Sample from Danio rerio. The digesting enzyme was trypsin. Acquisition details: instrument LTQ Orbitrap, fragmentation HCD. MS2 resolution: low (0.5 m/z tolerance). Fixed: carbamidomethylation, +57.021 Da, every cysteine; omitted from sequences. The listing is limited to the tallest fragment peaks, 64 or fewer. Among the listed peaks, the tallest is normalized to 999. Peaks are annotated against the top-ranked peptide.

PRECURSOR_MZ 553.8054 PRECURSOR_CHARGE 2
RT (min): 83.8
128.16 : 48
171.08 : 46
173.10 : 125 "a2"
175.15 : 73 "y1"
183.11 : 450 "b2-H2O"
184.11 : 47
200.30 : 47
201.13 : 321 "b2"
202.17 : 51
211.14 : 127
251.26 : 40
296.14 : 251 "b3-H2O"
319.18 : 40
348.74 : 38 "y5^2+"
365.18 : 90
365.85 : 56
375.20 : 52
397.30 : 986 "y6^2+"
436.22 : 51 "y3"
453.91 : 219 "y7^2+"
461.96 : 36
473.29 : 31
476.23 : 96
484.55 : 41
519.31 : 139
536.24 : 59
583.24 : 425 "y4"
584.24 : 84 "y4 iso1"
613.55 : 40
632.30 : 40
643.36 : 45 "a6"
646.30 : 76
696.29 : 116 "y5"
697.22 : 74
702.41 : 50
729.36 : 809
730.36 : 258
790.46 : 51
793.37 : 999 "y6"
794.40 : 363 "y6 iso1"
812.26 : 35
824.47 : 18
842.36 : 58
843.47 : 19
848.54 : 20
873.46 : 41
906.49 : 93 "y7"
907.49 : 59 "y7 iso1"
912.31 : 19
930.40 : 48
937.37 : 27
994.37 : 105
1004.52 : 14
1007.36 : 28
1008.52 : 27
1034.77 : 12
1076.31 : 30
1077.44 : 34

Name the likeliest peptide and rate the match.
1. VTIPIFNM(ox)R | confident

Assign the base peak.
The m/z 793.37 peak is y6, meaning the last 6 residues (PIFNMR), charge 1+.

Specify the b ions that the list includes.
b2.